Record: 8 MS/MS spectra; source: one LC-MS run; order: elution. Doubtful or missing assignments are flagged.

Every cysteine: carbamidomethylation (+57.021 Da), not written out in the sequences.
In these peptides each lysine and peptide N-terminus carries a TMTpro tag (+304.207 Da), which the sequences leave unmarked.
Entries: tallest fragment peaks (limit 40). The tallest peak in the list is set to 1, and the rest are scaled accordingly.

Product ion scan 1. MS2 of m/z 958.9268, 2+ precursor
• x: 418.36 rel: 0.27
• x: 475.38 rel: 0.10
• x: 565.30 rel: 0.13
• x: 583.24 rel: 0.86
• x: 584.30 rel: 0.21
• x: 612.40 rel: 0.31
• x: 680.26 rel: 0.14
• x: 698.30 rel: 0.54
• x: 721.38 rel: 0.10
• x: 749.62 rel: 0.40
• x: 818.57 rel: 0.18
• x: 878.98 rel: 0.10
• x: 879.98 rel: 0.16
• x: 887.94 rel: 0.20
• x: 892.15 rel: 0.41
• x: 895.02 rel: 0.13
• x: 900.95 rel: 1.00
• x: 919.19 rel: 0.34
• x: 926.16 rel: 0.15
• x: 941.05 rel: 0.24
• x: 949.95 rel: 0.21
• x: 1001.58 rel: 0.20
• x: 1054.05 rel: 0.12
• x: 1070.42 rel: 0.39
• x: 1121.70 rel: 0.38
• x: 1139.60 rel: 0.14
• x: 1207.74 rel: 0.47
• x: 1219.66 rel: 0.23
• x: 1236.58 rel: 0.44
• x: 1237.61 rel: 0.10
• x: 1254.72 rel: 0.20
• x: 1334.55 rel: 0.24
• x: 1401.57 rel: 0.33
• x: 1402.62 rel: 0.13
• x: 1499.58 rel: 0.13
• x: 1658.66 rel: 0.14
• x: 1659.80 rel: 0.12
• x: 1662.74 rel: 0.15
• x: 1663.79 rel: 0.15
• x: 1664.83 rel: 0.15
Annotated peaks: y5 (583.24); y6 +D (698.30); y9 +TSD (1001.58); y13 (1499.58); b1 +I (418.36); b2 +G (475.38); b3 +H (612.40); b4 +H (749.62); b8 (1219.66); b9 +D (1334.55); y5-H2O (565.30); y6-H2O (680.26); y10-H3PO4 (1070.42); y11-H3PO4 (1207.74); y13-H3PO4 (1401.57); b5-H3PO4 (818.57); b8-H3PO4 (1121.70); b9-H3PO4 (1236.58); a4 (721.38); precursor-H2O²⁺ (949.95); b9-H3PO4 13C (1237.61); y13-H3PO4 13C (1402.62)
Ranked matches:
1) IGHHS(ph)TSDDSSAYR [0.85]
2) IGHHSTS(ph)DDSSAYR [0.10]
3) IGHHST(ph)SDDSSAYR [0.05]
Same sequence; the site is what is uncertain.
Modifications: phosphorylation on S5
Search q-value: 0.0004
From protein: 2-oxoisovalerate dehydrogenase subunit alpha, mitochondrial (Bckdha, P50136)
Position in protein: 330-343

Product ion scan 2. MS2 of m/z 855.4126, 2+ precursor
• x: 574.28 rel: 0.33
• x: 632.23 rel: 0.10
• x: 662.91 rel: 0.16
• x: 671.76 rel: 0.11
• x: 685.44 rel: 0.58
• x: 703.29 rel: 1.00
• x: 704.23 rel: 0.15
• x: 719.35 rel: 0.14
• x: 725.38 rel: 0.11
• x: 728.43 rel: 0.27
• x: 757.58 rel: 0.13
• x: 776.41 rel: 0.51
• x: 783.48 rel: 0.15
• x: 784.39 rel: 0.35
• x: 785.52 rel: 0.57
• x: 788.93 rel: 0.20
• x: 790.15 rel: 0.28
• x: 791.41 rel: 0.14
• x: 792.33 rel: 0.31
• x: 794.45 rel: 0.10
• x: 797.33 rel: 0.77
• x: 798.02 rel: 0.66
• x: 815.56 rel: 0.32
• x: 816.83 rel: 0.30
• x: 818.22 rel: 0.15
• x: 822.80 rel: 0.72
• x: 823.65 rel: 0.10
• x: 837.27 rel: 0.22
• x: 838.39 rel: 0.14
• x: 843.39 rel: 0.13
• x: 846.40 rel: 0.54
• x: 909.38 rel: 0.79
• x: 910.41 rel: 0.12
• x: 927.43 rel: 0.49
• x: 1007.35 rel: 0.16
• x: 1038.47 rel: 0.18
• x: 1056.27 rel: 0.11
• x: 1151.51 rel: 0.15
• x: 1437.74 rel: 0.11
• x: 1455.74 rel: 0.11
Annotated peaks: y5 (574.28); y6 +E (703.29); y7 +D (818.22); b3 +RTY (725.38); b5 +S(ph)D (1007.35); y10-H3PO4 (1151.51); b4-H3PO4 (794.45); b5-H3PO4 (909.38); b6-H3PO4 (1038.47); b9-H3PO4²⁺ (662.91); b10-H3PO4 (1437.74); b10-H3PO4²⁺ (719.35); precursor-H2O²⁺ (846.40); y6 13C (704.23); b5-H3PO4 13C (910.41)
Ranked matches:
1) RTYS(ph)DEASQLR [0.65]
2) RTYSDEAS(ph)QLR [0.30]
Same sequence; the site is what is uncertain.
From protein: Rab11 family-interacting protein 5 (Rab11fip5, Q8R361)
Position in protein: 304-314

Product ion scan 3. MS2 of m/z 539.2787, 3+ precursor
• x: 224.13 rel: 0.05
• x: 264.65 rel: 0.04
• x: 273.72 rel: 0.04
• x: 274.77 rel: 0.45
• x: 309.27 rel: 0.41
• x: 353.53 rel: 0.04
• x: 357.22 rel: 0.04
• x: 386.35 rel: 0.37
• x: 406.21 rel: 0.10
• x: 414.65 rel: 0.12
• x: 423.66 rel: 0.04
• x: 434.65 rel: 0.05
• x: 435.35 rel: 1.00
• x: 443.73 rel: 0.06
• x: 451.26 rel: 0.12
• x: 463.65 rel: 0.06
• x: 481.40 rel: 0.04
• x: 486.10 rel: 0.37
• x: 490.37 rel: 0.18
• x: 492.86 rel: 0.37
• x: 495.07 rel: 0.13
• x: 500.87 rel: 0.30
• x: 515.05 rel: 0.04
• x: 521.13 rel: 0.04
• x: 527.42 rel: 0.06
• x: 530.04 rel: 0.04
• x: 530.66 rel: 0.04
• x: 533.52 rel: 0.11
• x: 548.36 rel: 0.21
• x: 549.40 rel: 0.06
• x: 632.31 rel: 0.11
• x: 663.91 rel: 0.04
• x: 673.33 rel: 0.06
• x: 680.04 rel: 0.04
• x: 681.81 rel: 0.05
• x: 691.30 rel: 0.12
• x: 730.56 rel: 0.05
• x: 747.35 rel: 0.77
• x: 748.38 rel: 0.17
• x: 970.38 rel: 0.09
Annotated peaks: y1 +K (451.26); y2 +P (548.36); y2²⁺ (274.77); y5²⁺ +PGS(ph) (435.35); y6²⁺ +D (492.86); b1 +T (406.21); b3 +PE (632.31); b4 +D (747.35); y3-H3PO4²⁺ (309.27); y6-H3PO4²⁺ (443.73); b7-H3PO4 (970.38); b7-H3PO4²⁺ (486.10); y5-H3PO4²⁺ or y4²⁺ (386.35); precursor-H2O³⁺ (533.52); y2 13C (549.40); b4 13C (748.38)
Ranked matches:
1) TPEDPGS(ph)PK [0.99]
Modifications: phosphorylation on S7
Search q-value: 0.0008
From protein: Solute carrier family 23 member 1 (Slc23a1, Q9Z2J0)
Position in protein: 3-11

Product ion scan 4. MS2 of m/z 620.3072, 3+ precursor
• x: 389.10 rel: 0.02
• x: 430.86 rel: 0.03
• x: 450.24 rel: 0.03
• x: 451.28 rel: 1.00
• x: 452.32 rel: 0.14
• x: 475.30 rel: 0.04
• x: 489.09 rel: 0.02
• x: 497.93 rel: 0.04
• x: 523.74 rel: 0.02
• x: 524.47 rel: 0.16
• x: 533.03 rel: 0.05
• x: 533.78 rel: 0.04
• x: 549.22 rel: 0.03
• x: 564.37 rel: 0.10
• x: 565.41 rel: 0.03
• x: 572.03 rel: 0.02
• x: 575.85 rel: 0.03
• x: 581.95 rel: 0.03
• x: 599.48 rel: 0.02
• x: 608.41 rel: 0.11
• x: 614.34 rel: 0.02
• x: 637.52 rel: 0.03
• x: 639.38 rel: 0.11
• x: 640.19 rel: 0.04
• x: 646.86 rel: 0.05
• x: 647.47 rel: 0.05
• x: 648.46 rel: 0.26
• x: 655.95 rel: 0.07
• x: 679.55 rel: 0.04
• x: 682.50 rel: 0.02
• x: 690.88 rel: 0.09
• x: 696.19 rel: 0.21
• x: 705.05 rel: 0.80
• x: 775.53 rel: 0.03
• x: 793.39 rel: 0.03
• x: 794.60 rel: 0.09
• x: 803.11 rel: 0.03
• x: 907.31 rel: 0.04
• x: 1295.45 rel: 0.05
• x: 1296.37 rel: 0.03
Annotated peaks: y1 +K (451.28); y2 +I (564.37); y3 +D (679.55); y4 +D (794.60); b4 (793.39); b5 +N (907.31); b6²⁺ +S (497.93); b9 +ADD (1295.45); b9²⁺ (648.46); b10²⁺ +I (705.05); b3-H3PO4 (608.41); b7-H2O²⁺ (524.47); b9-H3PO4²⁺ (599.48); b9-H2O²⁺ (639.38); b10-H3PO4²⁺ (655.95); b10-H2O²⁺ or b10-NH3²⁺ (696.19); y1 13C (452.32); y2 13C (565.41); b9 13C (1296.37)
Ranked matches:
1) SS(ph)FSNSADDIK [0.45]
2) S(ph)SFSNSADDIK [0.35]
3) SSFS(ph)NSADDIK [0.15]
Same sequence; the site is what is uncertain.
From protein: Chromobox protein homolog 5 (Cbx5, Q61686)
Position in protein: 92-102

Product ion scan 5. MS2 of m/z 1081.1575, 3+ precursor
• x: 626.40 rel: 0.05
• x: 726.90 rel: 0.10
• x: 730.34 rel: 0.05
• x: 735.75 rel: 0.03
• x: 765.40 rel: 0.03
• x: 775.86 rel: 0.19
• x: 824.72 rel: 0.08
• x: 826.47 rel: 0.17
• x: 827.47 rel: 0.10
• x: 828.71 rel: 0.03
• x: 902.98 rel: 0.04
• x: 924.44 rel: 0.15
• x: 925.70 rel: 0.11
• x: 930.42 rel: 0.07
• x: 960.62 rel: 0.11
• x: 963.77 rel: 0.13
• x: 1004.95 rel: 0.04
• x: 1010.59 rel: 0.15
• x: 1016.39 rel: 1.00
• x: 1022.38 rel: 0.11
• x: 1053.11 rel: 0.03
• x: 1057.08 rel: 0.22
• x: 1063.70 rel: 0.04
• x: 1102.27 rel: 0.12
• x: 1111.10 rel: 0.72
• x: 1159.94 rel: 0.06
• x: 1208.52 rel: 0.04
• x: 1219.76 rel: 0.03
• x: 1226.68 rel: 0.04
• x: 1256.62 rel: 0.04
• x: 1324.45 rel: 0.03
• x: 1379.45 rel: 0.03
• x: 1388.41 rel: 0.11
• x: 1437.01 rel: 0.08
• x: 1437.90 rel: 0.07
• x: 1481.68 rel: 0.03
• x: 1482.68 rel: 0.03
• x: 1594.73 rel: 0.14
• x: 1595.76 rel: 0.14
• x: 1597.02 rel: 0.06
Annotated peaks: y6 (730.34); y8 +PP (924.44); y13²⁺ (775.86); y14²⁺ +P (824.72); b4 (765.40); b7 +GSL (1022.38); b11 (1481.68); b12 +L (1594.73); b15²⁺ +PPH (963.77); b19²⁺ (1208.52); y8-H3PO4 (826.47); y13-H3PO4²⁺ (726.90); y18-H3PO4²⁺ (1004.95); b24-H3PO4²⁺ (1437.01); b12 13C (1595.76)
Ranked matches:
1) MEAEGSLNSEELPPHPQS(ph)PPPPPS(ph)PR [0.99]
Modifications: phosphorylation on S18 and phosphorylation on S24
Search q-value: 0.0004
From protein: F-box only protein 50 (Nccrp1, G3X9C2)
Position in protein: 14-39

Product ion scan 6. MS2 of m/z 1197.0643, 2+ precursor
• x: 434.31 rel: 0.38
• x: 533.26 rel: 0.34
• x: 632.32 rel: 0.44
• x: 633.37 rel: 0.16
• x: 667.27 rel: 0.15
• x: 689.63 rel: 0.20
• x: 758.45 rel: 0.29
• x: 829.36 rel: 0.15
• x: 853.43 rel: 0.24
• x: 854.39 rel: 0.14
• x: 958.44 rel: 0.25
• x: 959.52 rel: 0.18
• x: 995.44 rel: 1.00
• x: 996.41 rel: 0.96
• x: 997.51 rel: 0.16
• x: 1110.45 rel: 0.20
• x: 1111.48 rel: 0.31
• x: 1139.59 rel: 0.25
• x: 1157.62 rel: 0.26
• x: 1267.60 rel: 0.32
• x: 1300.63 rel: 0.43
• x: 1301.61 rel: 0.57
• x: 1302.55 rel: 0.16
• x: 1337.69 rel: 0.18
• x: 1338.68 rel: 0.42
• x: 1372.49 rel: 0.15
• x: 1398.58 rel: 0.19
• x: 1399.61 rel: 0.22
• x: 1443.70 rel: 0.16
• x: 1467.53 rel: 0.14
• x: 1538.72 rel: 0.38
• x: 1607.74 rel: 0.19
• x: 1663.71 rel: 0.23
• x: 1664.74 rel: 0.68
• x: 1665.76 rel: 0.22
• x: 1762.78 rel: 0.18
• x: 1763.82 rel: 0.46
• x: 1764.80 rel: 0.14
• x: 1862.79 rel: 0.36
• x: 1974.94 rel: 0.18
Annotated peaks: y5 (667.27); y7 +SV (853.43); y9 +AA (995.44); y10 +D (1110.45); y13 +AGV (1337.69); b1 +E (434.31); b2 +V (533.26); b3 +V (632.32); b11 (1398.58); y17-H3PO4 (1663.71); y18-H3PO4 (1762.78); b5-H3PO4 (758.45); b6-H3PO4 (829.36); b7-H3PO4 (958.44); b11-H3PO4 (1300.63); b3 13C (633.37); y7 13C (854.39); b7-H3PO4 13C (959.52)
Ranked matches:
1) EVVGS(ph)AEAGVDAASVSEEFR [0.99]
Modifications: phosphorylation on S5
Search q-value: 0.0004
From protein: Ovalbumin (SERPINB14, P01012)
Position in protein: 341-360

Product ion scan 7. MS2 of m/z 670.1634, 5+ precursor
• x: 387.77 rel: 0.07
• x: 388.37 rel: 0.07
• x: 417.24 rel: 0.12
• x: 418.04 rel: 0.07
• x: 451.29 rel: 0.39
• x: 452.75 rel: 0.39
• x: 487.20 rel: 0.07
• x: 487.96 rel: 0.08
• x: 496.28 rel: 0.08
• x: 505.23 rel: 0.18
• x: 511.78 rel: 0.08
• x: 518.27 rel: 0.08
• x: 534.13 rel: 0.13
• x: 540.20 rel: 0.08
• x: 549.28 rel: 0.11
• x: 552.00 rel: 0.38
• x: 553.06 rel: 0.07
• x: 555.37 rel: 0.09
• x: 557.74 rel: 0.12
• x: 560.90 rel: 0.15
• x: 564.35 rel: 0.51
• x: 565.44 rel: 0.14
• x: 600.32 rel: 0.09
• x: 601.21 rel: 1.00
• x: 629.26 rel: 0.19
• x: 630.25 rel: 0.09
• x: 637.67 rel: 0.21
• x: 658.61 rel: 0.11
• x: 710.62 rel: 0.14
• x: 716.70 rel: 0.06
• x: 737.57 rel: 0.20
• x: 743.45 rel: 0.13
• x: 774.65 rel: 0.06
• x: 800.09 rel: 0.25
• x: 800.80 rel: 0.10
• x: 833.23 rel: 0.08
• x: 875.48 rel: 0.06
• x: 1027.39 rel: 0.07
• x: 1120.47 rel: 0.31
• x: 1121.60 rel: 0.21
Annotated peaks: y1 +K (451.29); y2 +L (564.35); y4 +PI (774.65); y4²⁺ (387.77); y8²⁺ (601.21); y12²⁺ (800.09); b2 +TQ (534.13); b4 +LW (833.23); b4²⁺ (417.24); b5²⁺ +A (452.75); b6²⁺ +S (496.28); b7 +E (1120.47); b7²⁺ (560.90); b3-H2O (629.26); y2 13C (565.44); b3-H2O 13C (630.25); b7 13C (1121.60)
Ranked matches:
1) TQLWASEPGT(ph)PPVPTSLPSQNPILK [0.75]
2) TQLWASEPGTPPVPTS(ph)LPSQNPILK [0.05]
Same sequence; the site is what is uncertain.

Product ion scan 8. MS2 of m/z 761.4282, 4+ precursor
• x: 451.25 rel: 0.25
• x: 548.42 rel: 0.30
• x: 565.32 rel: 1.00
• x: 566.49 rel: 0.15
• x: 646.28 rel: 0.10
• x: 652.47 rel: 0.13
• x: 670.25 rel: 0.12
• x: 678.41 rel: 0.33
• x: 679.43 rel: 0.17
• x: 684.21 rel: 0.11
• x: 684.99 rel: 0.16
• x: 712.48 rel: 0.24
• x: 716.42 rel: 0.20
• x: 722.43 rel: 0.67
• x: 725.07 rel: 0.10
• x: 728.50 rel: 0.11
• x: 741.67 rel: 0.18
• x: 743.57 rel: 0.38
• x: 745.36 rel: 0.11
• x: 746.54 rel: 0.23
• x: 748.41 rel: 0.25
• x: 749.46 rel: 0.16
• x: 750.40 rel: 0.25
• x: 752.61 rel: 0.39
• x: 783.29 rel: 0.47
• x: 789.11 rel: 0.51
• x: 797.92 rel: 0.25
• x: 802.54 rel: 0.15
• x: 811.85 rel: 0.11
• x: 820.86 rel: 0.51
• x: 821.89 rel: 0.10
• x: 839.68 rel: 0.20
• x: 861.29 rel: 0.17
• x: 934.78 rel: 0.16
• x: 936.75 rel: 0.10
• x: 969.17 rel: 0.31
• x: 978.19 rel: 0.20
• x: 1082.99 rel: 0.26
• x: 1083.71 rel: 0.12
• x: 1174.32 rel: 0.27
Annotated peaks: y1 +K (451.25); y2 +N (565.32); y3 +L (678.41); y9²⁺ (646.28); y11²⁺ +TG (725.07); b7²⁺ (741.67); b8²⁺ +L (797.92); b11²⁺ +TGD (934.78); b12²⁺ +S (978.19); b14²⁺ +PL (1082.99); y4-NH3 (748.41); b12-H2O²⁺ (969.17); b16-H2O²⁺ (1174.32); y2 13C (566.49); y3 13C (679.43); y4-NH3 13C (749.46)
Ranked matches:
1) KLSFTES(ph)LTGDSPLLSLNK [0.35]
2) KLS(ph)FTESLTGDSPLLSLNK [0.25]
3) KLSFT(ph)ESLTGDSPLLSLNK [0.20]
4) KLSFTESLTGDS(ph)PLLSLNK [0.10]
Same sequence; the site is what is uncertain.
From protein: Nuclear factor NF-kappa-B p105 subunit (Nfkb1, P25799)
Position in protein: 938-956

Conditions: The sample under study is from Mus musculus. Digest: trypsin. MS2 fragmentation method: CID. Fragment m/z values are accurate only to about 0.5.